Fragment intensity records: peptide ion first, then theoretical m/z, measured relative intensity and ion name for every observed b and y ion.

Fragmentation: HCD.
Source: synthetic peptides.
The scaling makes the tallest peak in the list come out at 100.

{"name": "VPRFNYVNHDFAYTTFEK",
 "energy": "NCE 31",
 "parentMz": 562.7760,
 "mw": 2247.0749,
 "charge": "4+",
 "masses": [147.113,197.128,276.155,414.872,423.224,524.271,621.804,625.319,686.812,695.339,717.009,730.857,777.404,788.383,812.389,859.420,876.473,990.516,1006.488,1121.515],
 "heights": [23,5,16,5,19,34,46,39,17,42,100,70,12,18,13,15,4,4,16,5],
 "ann": ["y1","b2","y2","b10+++","y3","y4","b10++","y5","y11++","b11++","y17+++","b12++","b6","y6","b13++","y7","b7","b8","y8","y9"]}

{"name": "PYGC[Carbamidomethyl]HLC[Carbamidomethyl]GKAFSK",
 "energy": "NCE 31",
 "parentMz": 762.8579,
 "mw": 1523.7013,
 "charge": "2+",
 "masses": [147.113,234.145,261.123,318.145,381.213,452.250,478.175,537.236,572.755,604.289,615.234,632.800,637.367,646.289,689.805,714.332,728.318,797.397,888.349,910.482,945.371,1047.540,1073.466,1207.571,1264.593,1291.571],
 "heights": [18,52,20,16,37,34,15,10,18,15,30,100,19,27,17,55,31,41,15,30,12,28,18,9,32,23],
 "ann": ["y1","y2","b2","b3","y3","y4","b4","b9++","b10++","y10++","b5","y11++","y6","b11++","b12++","y12++","b6","y7","b7","y8","b8","y9","b9","y10","y11","b11"]}

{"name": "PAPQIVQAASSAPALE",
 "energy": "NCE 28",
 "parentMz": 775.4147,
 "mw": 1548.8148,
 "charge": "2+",
 "masses": [148.060,169.097,261.145,332.182,394.208,429.234,500.271,507.293,587.304,606.361,674.336,734.420,745.373,805.457,816.410,876.494,944.468,963.526,1043.537,1050.558,1121.595,1289.685],
 "heights": [8,23,29,3,7,100,11,15,2,24,4,11,3,12,2,16,3,7,1,5,18,9],
 "ann": ["y1","b2","y2","y3","b4","y4","y5","b5","y6","b6","y7","b7","y8","b8","y9","b9","y10","b10","y11","b11","b12","b14"]}

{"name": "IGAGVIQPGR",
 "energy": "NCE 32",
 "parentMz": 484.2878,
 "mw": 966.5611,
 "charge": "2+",
 "masses": [171.113,175.119,232.140,242.150,285.672,299.171,329.193,335.206,363.716,398.240,399.235,457.252,511.324,570.336,669.404,726.426,797.463,854.484],
 "heights": [43,7,2,12,3,10,44,1,1,10,2,33,1,99,17,55,31,100],
 "ann": ["b2","y1","y2","b3","y5++","b4","y3","y6++","y7++","b5","y8++","y4","b6","y5","y6","y7","y8","y9"]}

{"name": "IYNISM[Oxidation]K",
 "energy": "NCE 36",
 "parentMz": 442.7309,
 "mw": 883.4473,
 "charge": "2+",
 "masses": [147.113,277.155,294.148,381.180,391.198,494.264,608.307,771.371],
 "heights": [31,18,49,100,17,19,32,17],
 "ann": ["y1","b2","y2","y3","b3","y4","y5","y6"]}

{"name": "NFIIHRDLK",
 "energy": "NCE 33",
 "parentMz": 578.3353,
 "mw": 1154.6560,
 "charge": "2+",
 "masses": [147.113,260.197,262.119,334.696,375.203,391.238,447.780,448.741,488.287,505.283,521.314,531.325,668.384,781.468,894.552,896.474,1009.558],
 "heights": [17,45,82,6,54,5,26,16,3,9,15,19,68,100,52,48,9],
 "ann": ["y1","y2","b2","y5++","b3","y6++","y7++","b7++","b4","b8++","y8++","y4","y5","y6","y7","b7","b8"]}

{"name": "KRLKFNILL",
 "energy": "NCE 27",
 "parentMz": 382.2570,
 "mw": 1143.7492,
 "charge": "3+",
 "masses": [132.102,245.186,285.203,337.229,394.250,398.287,450.793,507.335,526.382,673.451,787.494,900.578],
 "heights": [29,4,1,1,14,1,100,29,2,2,4,3],
 "ann": ["y1","y2","b2","b5++","b6++","b3","b7++","b8++","b4","b5","b6","b7"]}

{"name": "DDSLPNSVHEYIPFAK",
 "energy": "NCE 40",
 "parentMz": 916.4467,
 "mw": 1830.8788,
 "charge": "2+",
 "masses": [147.113,218.150,231.061,318.093,365.218,431.177,462.271,502.764,575.355,595.814,629.273,652.835,701.362,738.419,828.373,843.394,867.461,965.432,1004.520,1094.475,1103.588,1190.620,1257.538,1370.622,1401.716],
 "heights": [30,58,100,61,25,6,99,3,7,1,1,2,5,4,11,4,5,6,8,9,1,1,7,1,2],
 "ann": ["y1","y2","b2","b3","y3","b4","y4","y8++","y5","y10++","b11++","y11++","y12++","y6","b8","b15++","y7","b9","y8","b10","y9","y10","b11","b12","y12"]}

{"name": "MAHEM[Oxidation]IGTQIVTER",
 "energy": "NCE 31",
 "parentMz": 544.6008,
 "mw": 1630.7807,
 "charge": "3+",
 "masses": [175.119,252.642,304.162,308.615,309.184,340.144,365.157,393.667,405.209,444.191,469.186,504.278,508.220,564.762,616.222,617.362,729.306,745.420,750.877,786.327,846.468,903.489,1015.434,1128.518],
 "heights": [18,4,7,4,1,6,2,4,50,12,7,100,4,2,19,63,13,16,2,12,5,4,15,2],
 "ann": ["y1","y4++","y2","b5++","y5++","b3","b6++","b7++","y3","b8++","b4","y4","b9++","b10++","b5","y5","b6","y6","y13++","b7","y7","y8","b9","b10"]}